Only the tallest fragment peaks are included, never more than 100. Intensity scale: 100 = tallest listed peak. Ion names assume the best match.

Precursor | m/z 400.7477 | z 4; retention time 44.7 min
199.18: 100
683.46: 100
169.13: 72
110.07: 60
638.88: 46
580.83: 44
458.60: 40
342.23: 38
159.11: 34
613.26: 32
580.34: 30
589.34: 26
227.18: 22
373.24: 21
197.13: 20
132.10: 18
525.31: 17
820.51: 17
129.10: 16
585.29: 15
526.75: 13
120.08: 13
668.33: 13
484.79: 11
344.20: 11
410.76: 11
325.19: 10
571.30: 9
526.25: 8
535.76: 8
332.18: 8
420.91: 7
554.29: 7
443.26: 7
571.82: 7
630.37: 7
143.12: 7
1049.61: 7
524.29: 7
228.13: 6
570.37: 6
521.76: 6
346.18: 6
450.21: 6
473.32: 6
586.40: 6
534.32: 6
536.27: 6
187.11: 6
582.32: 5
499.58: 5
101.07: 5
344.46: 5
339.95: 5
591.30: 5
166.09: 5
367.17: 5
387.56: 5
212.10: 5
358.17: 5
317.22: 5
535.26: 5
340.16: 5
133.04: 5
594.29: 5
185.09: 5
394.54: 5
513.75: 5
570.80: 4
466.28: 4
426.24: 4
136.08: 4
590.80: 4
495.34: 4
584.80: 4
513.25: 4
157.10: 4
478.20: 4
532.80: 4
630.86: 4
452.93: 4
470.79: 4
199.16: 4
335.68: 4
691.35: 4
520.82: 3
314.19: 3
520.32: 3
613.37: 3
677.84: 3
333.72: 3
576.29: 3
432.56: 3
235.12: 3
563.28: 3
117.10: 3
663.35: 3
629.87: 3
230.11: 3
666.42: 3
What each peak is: y1 132.10, y3 317.22, y3 2+ 159.11, y4 473.32, y5 586.40, y6 683.46, y6 2+ 342.23, y7 820.51, y7 2+ 410.76, y9 1049.61, y9 2+ 525.31, y10 2+ 589.34, y11 2+ 638.88, y12 3+ 458.60, y12 4+ 344.20, b2 227.18, y6-NH3 666.42, y6-NH3 2+ 333.72, y8-NH3 2+ 466.28, y10-H2O 2+ 580.34, y10-NH3 2+ 580.83, y11-H2O 2+ 629.87, y11-NH3 2+ 630.37, a2 199.18, internal PV-CO 169.13, internal PV 197.13, internal QT-H2O 212.10, internal VQ 228.13, internal QT 230.11, internal HP 235.12, internal PVQ 325.19, internal QTQ-H2O 340.16, internal QTQ 358.17, internal TQH 367.17, internal PVQT 426.24, internal PIRK 495.34, internal PVQTQ 554.29, internal PVQTQH 691.35, Q immonium 101.07, H immonium 110.07, y12 4+ isotope 344.46
Top hit: LIPVQTQHPIRKGL (0.99)
Mods: none
Molecular formula: C73H126N22O18
Monoisotopic mass: 1598.9620 Da
Error: -0.2 ppm
From protein: Glucose-6-phosphate isomerase (GPI, P06744)
Position in protein: 407-420
Species: Homo sapiens
Order not fixed by the main ion series: T6-Q7, K12-G13

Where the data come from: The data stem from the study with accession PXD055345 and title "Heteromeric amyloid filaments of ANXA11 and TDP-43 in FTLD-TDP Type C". The specimen is from Homo sapiens. Experimental condition: material: prefrontal cortex, sarkosyl-insoluble filament extract; clinical group: FTLD-TDP type C; extract: sarkosyl-insoluble, chymotrypsin digest; fraction: 3. The sample was digested using chymotrypsin. Acquisition details: instrument Q Exactive Plus, fragmentation HCD.